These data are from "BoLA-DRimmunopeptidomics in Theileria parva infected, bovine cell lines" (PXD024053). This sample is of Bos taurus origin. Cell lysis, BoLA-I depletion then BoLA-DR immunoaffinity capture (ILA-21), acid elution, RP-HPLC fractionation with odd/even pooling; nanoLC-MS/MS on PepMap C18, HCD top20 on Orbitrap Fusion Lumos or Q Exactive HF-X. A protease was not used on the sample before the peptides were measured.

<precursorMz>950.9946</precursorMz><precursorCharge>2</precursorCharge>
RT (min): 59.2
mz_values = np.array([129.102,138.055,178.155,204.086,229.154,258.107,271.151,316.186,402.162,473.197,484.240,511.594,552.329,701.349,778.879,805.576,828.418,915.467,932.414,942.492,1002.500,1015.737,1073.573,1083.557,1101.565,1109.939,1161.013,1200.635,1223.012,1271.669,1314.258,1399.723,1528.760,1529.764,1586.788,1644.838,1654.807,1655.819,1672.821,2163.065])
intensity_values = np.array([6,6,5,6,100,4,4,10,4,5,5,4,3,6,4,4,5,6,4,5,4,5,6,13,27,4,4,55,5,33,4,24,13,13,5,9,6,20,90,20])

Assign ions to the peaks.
{"y2": 229.154, "b17": 1672.821, "b12": 1200.635, "b13": 1271.669, "b11": 1101.565, "b14": 1399.723, "b11-H2O": 1083.557, "b15+i": 1529.764, "b15": 1528.760, "y3": 316.186, "a17": 1644.838, "b9": 915.467, "y7": 701.349, "a11": 1073.573, "b17-H2O": 1654.807, "y5-H2O": 484.240, "b3": 271.151, "QEGS internal": 402.162, "QE internal": 258.107, "b10": 1002.500, "b6": 552.329}

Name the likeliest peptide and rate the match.
GGRPALAYESVVAQEGSPI [99%]

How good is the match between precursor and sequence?
Calculation gives m/z 950.9918, hence an error of +2.9 ppm.